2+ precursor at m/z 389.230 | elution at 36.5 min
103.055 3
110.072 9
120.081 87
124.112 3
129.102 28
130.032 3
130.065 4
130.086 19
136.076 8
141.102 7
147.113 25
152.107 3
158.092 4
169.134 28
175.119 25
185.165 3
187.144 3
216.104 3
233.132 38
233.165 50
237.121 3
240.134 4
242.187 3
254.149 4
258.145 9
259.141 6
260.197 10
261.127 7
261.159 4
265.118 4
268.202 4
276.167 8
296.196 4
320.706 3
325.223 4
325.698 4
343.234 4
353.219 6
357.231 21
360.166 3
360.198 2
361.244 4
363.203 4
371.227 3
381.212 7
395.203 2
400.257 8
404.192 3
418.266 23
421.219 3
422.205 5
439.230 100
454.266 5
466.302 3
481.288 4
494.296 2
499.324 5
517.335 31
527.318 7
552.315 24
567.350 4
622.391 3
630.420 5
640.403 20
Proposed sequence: M[+15.9949]IVGTLK, 99%
Mods: oxidation on M1; Formula: C34H64N8O10S; Explained intensity: 36%; Protein: U6 snRNA-associated Sm-like protein LSm8 (LSM8, O95777); Protein positions: 22-28; Order taken from the database: none
Explained peaks: [(129.102, "y1-H2O+"), (130.086, "y1-NH3+"), (147.113, "y1+"), (233.132, "a2+"), (240.134, "int VGT-H2O"), (242.187, "y2-H2O+"), (258.145, "int VGT"), (260.197, "y2+"), (261.127, "b2+"), (296.196, "b3-CH4SO+"), (343.234, "y3-H2O+"), (353.219, "b4-CH4SO+"), (357.231, "precursor-CH4SO++"), (360.198, "b3+"), (361.244, "y3+"), (371.227, "int IVGT"), (400.257, "y4-H2O+"), (418.266, "y4+"), (454.266, "b5-CH4SO+"), (499.324, "y5-H2O+"), (517.335, "y5+"), (567.350, "b6-CH4SO+"), (630.420, "y6+")]

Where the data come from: Organism: Homo sapiens. Androgen-sensitive VCaP prostate cancer cells were stimulated with the synthetic androgen R1881 and treated with the AR antagonist darolutamide, and profiled by label-free proteomics at two time points. The study compares protein responses with transcript responses to androgen stimulation and AR inhibition. Recorded for this sample: strain: VCaP; material: prostate cancer cell line. Digestion enzyme: trypsin. Run on Q Exactive Plus, fragmented with HCD.